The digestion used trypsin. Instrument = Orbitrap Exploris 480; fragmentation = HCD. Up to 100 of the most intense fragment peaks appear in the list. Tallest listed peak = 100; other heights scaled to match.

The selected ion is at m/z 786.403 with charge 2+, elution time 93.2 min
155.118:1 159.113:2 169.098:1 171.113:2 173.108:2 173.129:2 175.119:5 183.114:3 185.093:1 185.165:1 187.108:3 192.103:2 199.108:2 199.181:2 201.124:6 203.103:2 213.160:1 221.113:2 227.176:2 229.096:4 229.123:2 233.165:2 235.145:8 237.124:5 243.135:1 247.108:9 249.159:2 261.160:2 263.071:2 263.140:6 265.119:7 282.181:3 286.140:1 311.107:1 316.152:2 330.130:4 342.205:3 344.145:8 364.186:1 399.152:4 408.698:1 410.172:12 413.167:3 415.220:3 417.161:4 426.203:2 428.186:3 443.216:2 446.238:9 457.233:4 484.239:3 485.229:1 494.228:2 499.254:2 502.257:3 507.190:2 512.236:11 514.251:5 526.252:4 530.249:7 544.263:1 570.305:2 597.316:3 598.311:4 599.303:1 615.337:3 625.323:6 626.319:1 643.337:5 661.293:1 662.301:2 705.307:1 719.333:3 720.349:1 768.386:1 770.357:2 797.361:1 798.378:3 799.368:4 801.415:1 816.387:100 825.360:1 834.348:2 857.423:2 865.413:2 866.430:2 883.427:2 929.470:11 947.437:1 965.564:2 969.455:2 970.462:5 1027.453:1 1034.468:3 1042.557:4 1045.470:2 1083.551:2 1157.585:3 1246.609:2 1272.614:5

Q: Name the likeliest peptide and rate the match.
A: LSVDDLIPGSEPSSR, high

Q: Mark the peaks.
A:
159.113,int. SV-CO
169.098,int. SV-H2O
173.129,a2
175.119,y1
183.114,b2-H2O
185.093,int. PS
187.108,int. SV
199.181,int. LI-CO
201.124,b2
227.176,int. LI
282.181,b3-H2O
330.130,int. VDD
342.205,int. DLI
344.145,int. DDL
408.698,y8²⁺
415.220,b4
417.161,int. SVDD
443.216,int. VDDL
446.238,y4
457.233,int. DDLI
512.236,b5-H2O
530.249,b5
615.337,a6
625.323,b6-H2O
643.337,b6
719.333,y7
798.378,y8-H2O
799.368,y8-NH3
816.387,y8
929.470,y9
1042.557,y10
1157.585,y11
1272.614,y12

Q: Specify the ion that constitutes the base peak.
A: Peak at m/z 816.387, assigned y8: the last 8 residues (PGSEPSSR), charge 1+.